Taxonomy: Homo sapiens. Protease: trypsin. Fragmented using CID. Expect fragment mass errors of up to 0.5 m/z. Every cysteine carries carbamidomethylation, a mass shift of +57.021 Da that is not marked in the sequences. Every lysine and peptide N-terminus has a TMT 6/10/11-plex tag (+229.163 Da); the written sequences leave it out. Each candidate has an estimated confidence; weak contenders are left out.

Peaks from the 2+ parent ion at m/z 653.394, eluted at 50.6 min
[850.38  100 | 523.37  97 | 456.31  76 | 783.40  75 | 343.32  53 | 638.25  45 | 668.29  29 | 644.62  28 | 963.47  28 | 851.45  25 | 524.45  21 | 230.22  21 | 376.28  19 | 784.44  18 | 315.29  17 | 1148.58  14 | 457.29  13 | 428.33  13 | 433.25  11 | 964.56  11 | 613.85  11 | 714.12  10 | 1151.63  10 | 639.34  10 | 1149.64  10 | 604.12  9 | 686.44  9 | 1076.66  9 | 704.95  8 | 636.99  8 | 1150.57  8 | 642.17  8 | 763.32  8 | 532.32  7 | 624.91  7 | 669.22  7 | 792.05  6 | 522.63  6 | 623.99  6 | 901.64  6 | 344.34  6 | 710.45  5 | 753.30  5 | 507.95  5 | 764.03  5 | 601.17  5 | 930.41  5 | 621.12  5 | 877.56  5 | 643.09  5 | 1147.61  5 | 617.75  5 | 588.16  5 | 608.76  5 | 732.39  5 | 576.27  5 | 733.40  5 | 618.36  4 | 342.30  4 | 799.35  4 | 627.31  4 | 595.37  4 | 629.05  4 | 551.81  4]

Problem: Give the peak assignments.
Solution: 376.28 (y1), 523.37 (y2), 638.25 (y3), 753.30 (y4), 850.38 (y5), 963.47 (y6), 343.32 (b1), 456.31 (b2), 668.29 (b4), 783.40 (b5), 930.41 (b6), 315.29 (a1), 428.33 (a2), 644.62 (precursor-H2O++), 457.29 (b2 iso1), 524.45 (y2 iso1), 639.34 (y3 iso1), 669.22 (b4 iso1), 784.44 (b5 iso1), 851.45 (y5 iso1), 964.56 (y6 iso1)

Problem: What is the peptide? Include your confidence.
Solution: LLPDDFK [very high]

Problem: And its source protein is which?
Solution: Zinc finger FYVE domain-containing protein 16 (ZFYVE16, Q7Z3T8), residues 149 to 155; the same sequence is also encoded elsewhere (other genes: 4).

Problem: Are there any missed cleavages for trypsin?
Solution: Count: 0.

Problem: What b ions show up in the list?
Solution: b1, b2, b4, b5 and b6.

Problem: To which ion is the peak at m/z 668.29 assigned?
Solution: The ion b4 gives the peak at m/z 668.29; it corresponds to the first 4 residues (LLPD), charge 1+.